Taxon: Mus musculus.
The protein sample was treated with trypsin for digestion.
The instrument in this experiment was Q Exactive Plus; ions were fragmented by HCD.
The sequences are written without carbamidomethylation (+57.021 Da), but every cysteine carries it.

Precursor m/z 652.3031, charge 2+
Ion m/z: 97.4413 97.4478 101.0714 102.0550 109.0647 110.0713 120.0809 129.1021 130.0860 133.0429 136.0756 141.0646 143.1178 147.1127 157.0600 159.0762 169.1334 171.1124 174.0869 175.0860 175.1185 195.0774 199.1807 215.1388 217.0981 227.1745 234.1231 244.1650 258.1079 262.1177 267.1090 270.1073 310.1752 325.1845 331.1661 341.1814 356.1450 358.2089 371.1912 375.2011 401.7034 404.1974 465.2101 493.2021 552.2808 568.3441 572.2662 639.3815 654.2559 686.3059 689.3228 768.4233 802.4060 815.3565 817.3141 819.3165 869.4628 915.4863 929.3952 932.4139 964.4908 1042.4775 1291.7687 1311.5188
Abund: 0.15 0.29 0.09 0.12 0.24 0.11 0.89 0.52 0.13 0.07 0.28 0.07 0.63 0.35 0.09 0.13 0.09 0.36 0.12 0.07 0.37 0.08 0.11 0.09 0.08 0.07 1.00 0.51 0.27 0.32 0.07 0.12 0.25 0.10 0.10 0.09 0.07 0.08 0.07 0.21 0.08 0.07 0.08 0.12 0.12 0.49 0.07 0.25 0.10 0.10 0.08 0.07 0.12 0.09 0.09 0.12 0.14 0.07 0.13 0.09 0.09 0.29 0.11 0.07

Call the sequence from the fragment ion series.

With m/z 652.3031 and charge 2+, the precursor has a neutral mass of 1302.592 Da.

y ions, from the C-terminus, starting at water plus a proton (19.018):
y1 147.1127: +128.0949 = K
y2 310.1752: +163.0625 = Y
y4 572.2662: +262.0910 = possibly D + F, or M + M
y5 686.3059: +114.0397 = N
y6 815.3565: +129.0506 = E
y7 929.3952: +114.0387 = N
y8 1042.4775: +113.0823 = L/I
From the end of the y ladder to the whole peptide (MH+): 261.12 = possibly F + N

The b ladder begins at 1.007 (a proton) and is read from the N-terminus:
b2 262.1177: +261.1104 = possibly F + N
b3 375.2011: +113.0834 = L/I

Together the steps give <261.1104>LNEN<262.0910>YK, with each open stretch written as its mass. L is written for L/I.

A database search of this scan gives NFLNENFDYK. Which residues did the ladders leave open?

Gap 261.1104 -> NF (261.111)
Gap 262.0910 -> FD (262.095)
Its calculated mass is 1302.588 Da, and the precursor gives 1302.592.

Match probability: 99%
Interpreted peaks:
102.0550  immonium E
120.0809  immonium F
129.1021  y1-H2O
130.0860  y1-NH3
136.0756  immonium Y
147.1127  y1
234.1231  a2
262.1177  b2
310.1752  y2
375.2011  b3
465.2101  y7^2+
572.2662  y4
686.3059  y5
815.3565  y6
929.3952  y7
1042.4775  y8